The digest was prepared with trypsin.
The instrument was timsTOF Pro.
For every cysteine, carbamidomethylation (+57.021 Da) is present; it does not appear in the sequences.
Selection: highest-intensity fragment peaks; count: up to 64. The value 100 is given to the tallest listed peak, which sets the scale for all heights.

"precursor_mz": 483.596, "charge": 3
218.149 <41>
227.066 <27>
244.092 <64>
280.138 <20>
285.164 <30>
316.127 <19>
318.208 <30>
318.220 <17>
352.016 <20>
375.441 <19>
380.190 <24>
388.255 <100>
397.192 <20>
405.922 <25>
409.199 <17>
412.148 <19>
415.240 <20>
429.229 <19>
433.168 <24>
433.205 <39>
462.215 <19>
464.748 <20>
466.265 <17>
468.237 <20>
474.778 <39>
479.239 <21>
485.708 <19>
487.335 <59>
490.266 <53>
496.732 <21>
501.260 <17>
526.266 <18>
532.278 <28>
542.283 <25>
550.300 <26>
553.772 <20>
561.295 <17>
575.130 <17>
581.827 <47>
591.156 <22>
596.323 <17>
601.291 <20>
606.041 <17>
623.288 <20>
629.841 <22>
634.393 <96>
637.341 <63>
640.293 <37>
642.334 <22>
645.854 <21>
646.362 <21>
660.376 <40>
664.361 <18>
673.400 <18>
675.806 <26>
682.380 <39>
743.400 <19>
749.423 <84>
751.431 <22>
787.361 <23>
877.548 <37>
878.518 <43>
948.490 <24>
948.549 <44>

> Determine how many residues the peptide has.
14 amino acid residues.

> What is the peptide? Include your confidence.
* SAQDVAKDFVAVAK | 99%

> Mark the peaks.
388.255 → y4
634.393 → y6
749.423 → y7
637.341 → y12-NH3²⁺
490.266 → internal KDFV
581.827 → y11²⁺
948.549 → y9
218.149 → y2
474.778 → y9²⁺
433.205 → internal DFVA
646.362 → y12²⁺ iso1
645.854 → y12²⁺
466.265 → y9-NH3²⁺